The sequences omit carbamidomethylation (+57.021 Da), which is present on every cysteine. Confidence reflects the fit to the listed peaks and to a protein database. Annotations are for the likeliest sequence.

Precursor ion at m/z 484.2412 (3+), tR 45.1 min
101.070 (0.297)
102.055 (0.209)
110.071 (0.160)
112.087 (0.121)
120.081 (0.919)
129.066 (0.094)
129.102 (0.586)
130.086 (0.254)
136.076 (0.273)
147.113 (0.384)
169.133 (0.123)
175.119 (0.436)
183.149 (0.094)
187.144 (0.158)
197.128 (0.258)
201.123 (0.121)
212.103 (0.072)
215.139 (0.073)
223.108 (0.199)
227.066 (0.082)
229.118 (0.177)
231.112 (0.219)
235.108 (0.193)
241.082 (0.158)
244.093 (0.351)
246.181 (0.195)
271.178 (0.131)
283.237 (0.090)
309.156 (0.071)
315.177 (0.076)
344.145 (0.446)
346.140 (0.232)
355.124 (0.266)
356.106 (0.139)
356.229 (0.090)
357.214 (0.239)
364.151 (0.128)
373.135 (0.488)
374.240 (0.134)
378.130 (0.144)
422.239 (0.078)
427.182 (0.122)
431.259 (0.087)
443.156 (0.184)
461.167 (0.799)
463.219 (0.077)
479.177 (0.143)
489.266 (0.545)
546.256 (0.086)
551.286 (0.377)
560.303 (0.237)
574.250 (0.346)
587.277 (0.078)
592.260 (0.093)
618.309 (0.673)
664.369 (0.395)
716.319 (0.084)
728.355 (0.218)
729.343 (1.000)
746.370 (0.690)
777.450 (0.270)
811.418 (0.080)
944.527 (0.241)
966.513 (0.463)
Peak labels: [(147.11, "y1"), (246.18, "y2"), (374.24, "y3"), (489.27, "y4"), (618.31, "y5"), (746.37, "y6"), (229.12, "b2"), (344.15, "b3"), (592.26, "b5"), (129.10, "y1-H2O"), (130.09, "y1-NH3"), (356.23, "y3-H2O"), (357.21, "y3-NH3"), (728.36, "y6-H2O"), (729.34, "y6-NH3"), (574.25, "b5-H2O"), (201.12, "a2"), (346.14, "int(DFT-H2O)"), (355.12, "int(QED-H2O)"), (364.15, "int(DFT)"), (373.14, "int(QED)"), (378.13, "int(DDF)"), (479.18, "int(DDFT)"), (101.07, "immonium Q"), (102.06, "immonium E"), (120.08, "immonium F")]
First choice: IDDFTIQEDQVK (99%)
PTMs: none
Calculated monoisotopic mass: 1449.6987 Da
Precursor error: +2.1 ppm
Bond coverage: 9 of 11
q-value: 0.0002
Observed mass: 1449.702 Da
Order taken from the database: I1-D2, F4-T5

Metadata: In terms of species, the sample is from Schistosoma mansoni. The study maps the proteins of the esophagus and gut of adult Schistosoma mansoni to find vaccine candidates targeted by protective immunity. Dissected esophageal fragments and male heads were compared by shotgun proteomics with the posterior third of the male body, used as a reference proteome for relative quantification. Sample details: material: esophageal fragment; time: adult, 45 days after mouse infection. Protease: trypsin.